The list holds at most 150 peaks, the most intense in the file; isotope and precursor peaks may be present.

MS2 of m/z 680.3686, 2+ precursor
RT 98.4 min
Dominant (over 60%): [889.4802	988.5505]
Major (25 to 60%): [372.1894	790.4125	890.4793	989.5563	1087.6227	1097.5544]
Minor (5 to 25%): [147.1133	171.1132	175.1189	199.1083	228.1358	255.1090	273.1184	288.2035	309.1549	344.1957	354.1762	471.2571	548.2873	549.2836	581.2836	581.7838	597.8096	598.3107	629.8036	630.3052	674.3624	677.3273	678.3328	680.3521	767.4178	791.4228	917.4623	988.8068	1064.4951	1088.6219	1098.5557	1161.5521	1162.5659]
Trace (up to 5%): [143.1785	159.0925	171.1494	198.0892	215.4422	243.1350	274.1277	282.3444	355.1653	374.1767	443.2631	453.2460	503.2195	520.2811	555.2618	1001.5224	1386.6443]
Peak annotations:
175.1189: y(1)
228.1358: internal-QV
243.1350: internal-IE
255.1090: b(3)-H2O
273.1184: b(3)
288.2035: y(2)
344.1957: a(4)
354.1762: b(4)-H2O
355.1653: b(4)-NH3
372.1894: b(4)
374.1767: internal-IEM
443.2631: a(5)
453.2460: b(5)-H2O
471.2571: b(5)
503.2195: internal-IEME
548.2873: y(4)
677.3273: y(5)
678.3328: y(5) M+1
790.4125: y(6)
791.4228: y(6) M+1
889.4802: y(7)
890.4793: y(7) M+1
988.5505: y(8)
989.5563: y(8) M+1
1087.6227: y(9)
1088.6219: y(9) M+1
Best match: GSQVVVIEMELR [very high]
Modified residues: none
Elemental formula: C58H102N16O19S
Monoisotopic mass: 1358.7228 Da
Explained intensity: 68%
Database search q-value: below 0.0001
Protein: Myelin protein P0 (Mpz, A0A5F8MPM4)
Protein's organism: Mus musculus

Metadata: This one is from Mus musculus. Protein cleavage by trypsin. Instrument: Orbitrap Exploris 480; fragmentation: HCD.